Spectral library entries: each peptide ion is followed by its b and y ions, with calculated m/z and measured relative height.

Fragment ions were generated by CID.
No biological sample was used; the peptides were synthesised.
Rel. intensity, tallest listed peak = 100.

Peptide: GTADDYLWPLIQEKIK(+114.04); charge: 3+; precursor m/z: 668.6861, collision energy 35
1268.736, 1.0 = y9
1245.615, 4.0 = b11
1132.531, 14.0 = b10
1082.657, 12.0 = y8
1019.447, 3.0 = b9
985.604, 3.0 = y7
923.491, 98.0 = y14²⁺
922.394, 26.0 = b8
887.972, 27.0 = y13²⁺
872.520, 28.0 = y6
830.459, 17.0 = y12²⁺
815.909, 3.0 = b14²⁺
772.945, 18.0 = y11²⁺
759.436, 46.0 = y5
736.315, 26.0 = b7
691.414, 21.0 = y10²⁺
634.872, 74.0 = y9²⁺
631.377, 30.0 = y4
623.231, 15.0 = b6
541.832, 100.0 = y8²⁺
502.335, 16.0 = y3
460.167, 15.0 = b5
436.764, 10.0 = y6²⁺
380.222, 11.0 = y5²⁺
374.240, 6.0 = y2
345.140, 4.0 = b4
261.156, 17.0 = y1

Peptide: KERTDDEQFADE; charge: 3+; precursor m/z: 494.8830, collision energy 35
668.294, 100.0 = b11²⁺
610.781, 92.0 = b10²⁺
575.262, 26.0 = b9²⁺
501.728, 5.0 = b8²⁺
481.193, 2.0 = y4
334.124, 3.0 = y3
263.087, 13.0 = y2
148.060, 4.0 = y1

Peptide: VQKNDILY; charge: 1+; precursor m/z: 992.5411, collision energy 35
811.467, 100.0 = b7
765.414, 28.0 = y6
698.383, 61.0 = b6
585.299, 14.0 = b5
470.272, 6.0 = b4
408.249, 1.0 = y3
356.229, 3.0 = b3

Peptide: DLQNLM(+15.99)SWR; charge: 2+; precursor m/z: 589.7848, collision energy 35
1004.451, 12.0 = b8
950.451, 18.0 = y7
822.393, 81.0 = y6
818.371, 8.0 = b7
731.339, 33.0 = b6
708.350, 28.0 = y5
595.266, 25.0 = y4
584.304, 6.0 = b5
532.271, 19.0 = y8²⁺
475.729, 100.0 = y7²⁺
471.220, 16.0 = b4
448.230, 61.0 = y3
361.198, 21.0 = y2
357.177, 14.0 = b3
354.679, 1.0 = y5²⁺
229.118, 12.0 = b2
175.119, 6.0 = y1

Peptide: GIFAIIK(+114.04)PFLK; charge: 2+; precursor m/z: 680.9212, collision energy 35
1214.730, 11.0 = b10
1190.730, 2.0 = y9
1101.646, 2.0 = b9
1043.661, 11.0 = y8
972.624, 31.0 = y7
859.540, 100.0 = y6
857.524, 49.0 = b7
746.456, 69.0 = y5
652.410, 3.0 = y10²⁺
615.386, 32.0 = b6
595.868, 37.0 = y9²⁺
522.334, 7.0 = y8²⁺
504.318, 88.0 = y4
502.302, 46.0 = b5
486.816, 6.0 = y7²⁺
430.274, 2.0 = y6²⁺
407.265, 2.0 = y3
389.218, 40.0 = b4
318.181, 15.0 = b3
260.197, 2.0 = y2

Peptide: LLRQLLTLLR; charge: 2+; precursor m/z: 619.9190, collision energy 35
1064.719, 97.7 = b9
951.635, 68.2 = b8
856.561, 100.0 = y7
838.551, 43.2 = b7
737.503, 31.8 = b6
728.503, 45.5 = y6
624.419, 2.3 = b5
615.419, 25.0 = y5
563.377, 38.6 = y9²⁺
532.863, 29.5 = b9²⁺
511.335, 22.7 = b4
506.835, 36.4 = y8²⁺
502.335, 56.8 = y4
476.321, 13.6 = b8²⁺
428.784, 4.5 = y7²⁺
419.779, 20.5 = b7²⁺
401.287, 22.7 = y3
383.277, 40.9 = b3
369.255, 4.5 = b6²⁺
288.203, 15.9 = y2
227.175, 11.4 = b2
175.119, 9.1 = y1

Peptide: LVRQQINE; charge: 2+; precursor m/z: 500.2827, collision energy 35
852.505, 15.0 = b7
787.406, 25.0 = y6
738.462, 100.0 = b6
631.305, 5.0 = y5
625.378, 26.0 = b5
426.756, 81.0 = b7²⁺
375.187, 11.0 = y3
369.261, 18.0 = b3
313.193, 2.0 = b5²⁺
262.103, 53.0 = y2
213.160, 7.0 = b2
148.060, 3.0 = y1

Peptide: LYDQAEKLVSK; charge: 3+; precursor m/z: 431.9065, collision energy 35
774.472, 1.0 = y7
591.277, 100.0 = b5
574.392, 1.0 = y5
509.282, 93.0 = y9²⁺
451.769, 7.0 = y8²⁺
446.297, 1.0 = y4
392.182, 2.0 = b3
333.213, 1.0 = y3
277.155, 9.0 = b2
234.145, 1.0 = y2

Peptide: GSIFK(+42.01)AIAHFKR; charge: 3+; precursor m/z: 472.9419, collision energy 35
759.440, 2.0 = b7
646.356, 1.0 = b6
636.882, 49.0 = y10²⁺
621.853, 2.0 = b11²⁺
587.341, 2.0 = y4
580.340, 100.0 = y9²⁺
575.319, 3.0 = b5
557.806, 2.0 = b10²⁺
506.806, 42.0 = y8²⁺
450.282, 2.0 = y3
421.753, 22.0 = y7²⁺
415.742, 1.0 = b8²⁺
405.213, 3.0 = b4
386.235, 8.0 = y6²⁺
329.693, 5.0 = y5²⁺
323.682, 2.0 = b6²⁺
294.174, 5.0 = y4²⁺
258.145, 4.0 = b3
175.119, 2.0 = y1
145.061, 1.0 = b2